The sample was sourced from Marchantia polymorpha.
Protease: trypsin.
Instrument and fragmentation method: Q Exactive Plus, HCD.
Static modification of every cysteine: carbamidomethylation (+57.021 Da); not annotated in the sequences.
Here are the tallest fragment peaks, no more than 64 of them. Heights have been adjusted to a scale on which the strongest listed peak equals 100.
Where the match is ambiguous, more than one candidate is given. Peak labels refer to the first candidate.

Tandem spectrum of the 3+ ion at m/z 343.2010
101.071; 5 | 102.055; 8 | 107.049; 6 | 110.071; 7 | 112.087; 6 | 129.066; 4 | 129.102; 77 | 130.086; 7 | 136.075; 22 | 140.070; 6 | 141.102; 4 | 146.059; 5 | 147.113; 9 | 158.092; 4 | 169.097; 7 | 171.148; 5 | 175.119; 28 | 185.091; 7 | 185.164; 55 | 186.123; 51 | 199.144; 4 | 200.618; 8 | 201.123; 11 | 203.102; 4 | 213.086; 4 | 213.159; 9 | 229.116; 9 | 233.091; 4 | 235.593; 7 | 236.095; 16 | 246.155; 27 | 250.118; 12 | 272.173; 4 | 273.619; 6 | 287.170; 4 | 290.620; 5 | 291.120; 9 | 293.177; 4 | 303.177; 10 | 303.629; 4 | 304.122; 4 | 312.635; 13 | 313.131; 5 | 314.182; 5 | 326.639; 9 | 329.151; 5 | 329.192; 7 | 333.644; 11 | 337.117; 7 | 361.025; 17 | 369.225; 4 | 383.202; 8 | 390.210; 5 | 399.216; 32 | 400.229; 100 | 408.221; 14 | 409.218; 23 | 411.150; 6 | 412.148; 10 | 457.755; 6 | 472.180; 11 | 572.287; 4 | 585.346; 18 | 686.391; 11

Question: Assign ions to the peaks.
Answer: 101.071 (internal-GA-CO), 102.055 (immonium E), 112.087 (immonium R-NH3), 129.066 (internal-GA), 158.092 (y1-NH3), 175.119 (y1), 185.164 (a2), 186.123 (internal-GK), 200.618 (y4++), 201.123 (internal-VE-CO), 213.159 (b2), 229.116 (internal-VE), 246.155 (y2), 287.170 (internal-TGK), 293.177 (y6++), 303.177 (y3), 383.202 (y4-NH3), 399.216 (y8-H2O++), 400.229 (y4), 408.221 (y8++), 457.755 (y9++), 585.346 (y6), 686.391 (y7)

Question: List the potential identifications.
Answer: LVETGKPGAR
P(correct): 0.99
Lower-ranked matches: none close

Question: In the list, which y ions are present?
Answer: y1, y2, y3, y4, y6, y7, y8 and y9.

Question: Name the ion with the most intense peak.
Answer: m/z 400.229: y4, the last 4 residues (PGAR), charge 1+.

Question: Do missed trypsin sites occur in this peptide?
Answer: Zero.

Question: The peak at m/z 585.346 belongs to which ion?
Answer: The peak at m/z 585.346 is the ion y6, which here means the last 6 residues (GKPGAR), charge 1+.